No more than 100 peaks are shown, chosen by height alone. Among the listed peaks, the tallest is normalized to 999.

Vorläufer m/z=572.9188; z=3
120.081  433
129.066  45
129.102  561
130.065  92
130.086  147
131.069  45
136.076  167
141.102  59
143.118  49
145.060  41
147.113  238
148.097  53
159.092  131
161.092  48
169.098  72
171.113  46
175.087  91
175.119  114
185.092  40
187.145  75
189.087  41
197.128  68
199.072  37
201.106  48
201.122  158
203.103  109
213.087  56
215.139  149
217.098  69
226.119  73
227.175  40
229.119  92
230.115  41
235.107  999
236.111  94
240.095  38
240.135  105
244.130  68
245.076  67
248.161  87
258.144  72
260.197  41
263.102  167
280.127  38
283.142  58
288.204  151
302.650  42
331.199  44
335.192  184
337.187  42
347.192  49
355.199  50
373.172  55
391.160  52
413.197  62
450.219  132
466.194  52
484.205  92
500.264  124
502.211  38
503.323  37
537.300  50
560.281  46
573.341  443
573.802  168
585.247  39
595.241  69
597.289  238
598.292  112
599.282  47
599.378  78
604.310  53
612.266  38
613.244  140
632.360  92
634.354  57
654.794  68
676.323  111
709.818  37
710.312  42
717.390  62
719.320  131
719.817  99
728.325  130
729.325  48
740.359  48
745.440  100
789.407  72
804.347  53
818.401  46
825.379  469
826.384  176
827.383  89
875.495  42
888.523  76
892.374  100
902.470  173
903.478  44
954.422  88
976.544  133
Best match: DFQEDKEPMFDSTK
Reliability: almost certain
Competing matches: nothing close
PTMs: none | Molecular formula: C74H109N17O28S | Monoisotopic mass: 1715.7349 Da | Backbone bonds with an ion: 11 of 13 | Neutral mass: 1715.735 Da
Interpreted peaks: 120.081 imm F, 129.102 y1-H2O, 130.086 y1-NH3, 147.113 y1, 159.092 y3-H2O²⁺, 161.092 internal-ST-CO, 189.087 internal-ST, 217.098 y4-NH3²⁺, 235.107 a2, 236.111 a2+i, 240.135 internal-KE-H2O, 244.130 internal-DK, 245.076 internal-ED, 248.161 y2, 258.144 internal-KE, 263.102 b2, 335.192 y3, 337.187 internal-KEP-H2O, 355.199 internal-KEP, 373.172 internal-EDK, 391.160 b3, 413.197 y7²⁺, 450.219 y4, 502.211 internal-EDKE, 597.289 y5, 598.292 y5+i, 599.282 y10²⁺, 654.794 y11-H2O²⁺, 710.312 y6-H2O, 719.320 y12-NH3²⁺, 719.817 y12-NH3²⁺+i, 728.325 y6, 729.325 y6+i, 825.379 y7, 826.384 y7+i, 827.383 y7+2i, 892.374 b7, 954.422 y8

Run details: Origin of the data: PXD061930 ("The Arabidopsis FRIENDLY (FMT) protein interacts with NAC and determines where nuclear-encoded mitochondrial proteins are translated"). Material from Arabidopsis thaliana was analysed. Sample details: material: seedlings; time: 8 days growth, 6 h biotin labelling; medium: liquid medium; extract: streptavidin-purified biotinylated proteins, on-bead trypsin digest. The proteins underwent trypsin digestion. Acquisition instrument: Q Exactive Plus.